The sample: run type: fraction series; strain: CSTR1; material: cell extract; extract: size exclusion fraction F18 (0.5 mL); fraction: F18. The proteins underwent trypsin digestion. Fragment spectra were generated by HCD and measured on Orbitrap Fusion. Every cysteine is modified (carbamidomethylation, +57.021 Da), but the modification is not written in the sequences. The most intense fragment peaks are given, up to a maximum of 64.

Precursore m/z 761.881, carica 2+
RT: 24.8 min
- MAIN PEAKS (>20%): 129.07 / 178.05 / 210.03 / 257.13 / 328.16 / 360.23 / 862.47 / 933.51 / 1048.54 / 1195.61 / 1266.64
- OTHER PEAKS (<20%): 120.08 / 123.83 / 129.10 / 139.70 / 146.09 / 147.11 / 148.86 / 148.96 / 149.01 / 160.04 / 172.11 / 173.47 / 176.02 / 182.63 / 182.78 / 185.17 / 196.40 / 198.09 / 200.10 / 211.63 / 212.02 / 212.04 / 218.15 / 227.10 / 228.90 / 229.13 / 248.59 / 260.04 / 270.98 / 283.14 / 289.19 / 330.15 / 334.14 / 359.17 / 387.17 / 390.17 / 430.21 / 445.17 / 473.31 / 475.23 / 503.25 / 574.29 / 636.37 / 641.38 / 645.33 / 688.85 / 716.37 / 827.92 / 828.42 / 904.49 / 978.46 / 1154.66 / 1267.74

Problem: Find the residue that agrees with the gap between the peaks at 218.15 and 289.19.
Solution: gap=71.04; residue=alanine (A); residue mass=71.04

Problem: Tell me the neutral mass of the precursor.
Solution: 1521.747 Da, from (m/z − 1.00728) × 2.

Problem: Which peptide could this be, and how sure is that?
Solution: GAQAFDAPEYLAAAK
Match probability: 0.99
Runners-up: none close

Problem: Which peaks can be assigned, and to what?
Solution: 120.08 is imm. F, 129.07 is b2, 129.10 is y1-H2O, 147.11 is y1, 172.11 is internal-AQ-CO, 200.10 is internal-AQ, 218.15 is y2, 227.10 is internal-PE, 229.13 is a3, 257.13 is b3, 289.19 is y3, 328.16 is b4, 334.14 is internal-AFD, 360.23 is y4, 390.17 is internal-PEY, 473.31 is y5, 475.23 is b5, 503.25 is internal-PEYL, 574.29 is internal-PEYLA, 636.37 is y6, 645.33 is internal-PEYLAA, 688.85 is y13-H2O²⁺, 862.47 is y8, 933.51 is y9, 1048.54 is y10, 1195.61 is y11, 1266.64 is y12

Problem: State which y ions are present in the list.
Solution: y1, y2, y3, y4, y5, y6, y8, y9, y10, y11 and y12.

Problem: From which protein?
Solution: Spermatogenesis-associated protein 20-like TRX domain-containing protein (kustc0978, Q1PWW7, Kuenenia stuttgartiensis), residues 500 to 514 (shared; other genes: 2).